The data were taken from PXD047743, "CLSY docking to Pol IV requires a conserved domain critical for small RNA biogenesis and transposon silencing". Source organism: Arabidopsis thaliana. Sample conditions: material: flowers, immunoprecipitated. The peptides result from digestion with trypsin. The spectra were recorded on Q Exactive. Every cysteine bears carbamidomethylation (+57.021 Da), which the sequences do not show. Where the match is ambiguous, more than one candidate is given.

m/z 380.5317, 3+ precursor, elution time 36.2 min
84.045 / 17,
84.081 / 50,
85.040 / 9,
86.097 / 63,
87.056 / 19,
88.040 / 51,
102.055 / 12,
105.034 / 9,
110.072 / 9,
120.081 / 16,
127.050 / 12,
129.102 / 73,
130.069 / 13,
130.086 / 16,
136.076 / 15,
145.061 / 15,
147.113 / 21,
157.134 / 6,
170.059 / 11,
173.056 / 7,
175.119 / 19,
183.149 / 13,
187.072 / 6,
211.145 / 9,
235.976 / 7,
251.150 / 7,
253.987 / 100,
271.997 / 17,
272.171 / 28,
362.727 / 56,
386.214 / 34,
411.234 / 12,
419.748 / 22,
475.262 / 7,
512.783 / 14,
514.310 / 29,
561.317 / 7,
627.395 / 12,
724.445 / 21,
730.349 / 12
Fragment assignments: 175.12 is y1, 272.17 is y2, 386.21 is y3, 514.31 is y4, 627.40 is y5, 724.45 is y6, 362.73 is y6^2, 419.75 is y7^2, 512.78 is y9^2, 173.06 is b2, 411.23 is y7-NH3^2, 475.26 is y8-H2O^2, 88.04 is a1, 145.06 is a2, 183.15 is int. PL-CO, 187.07 is int. GE, 211.15 is int. PL, 84.05 is imm(E-H2O), 84.08 is imm(K-NH3), 86.10 is imm(L/I), 87.06 is imm(N), 102.06 is imm(E)
Proposed sequence: DGENPLKNPR
How sure: firm, 99%
Modifications: none
Formula: C47H78N16O17
Monoisotopic mass: 1138.5731 Da
Precursor mass error: +0.2 ppm
Backbone bonds with an ion: 9 of 9
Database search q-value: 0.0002
Order taken from the database: none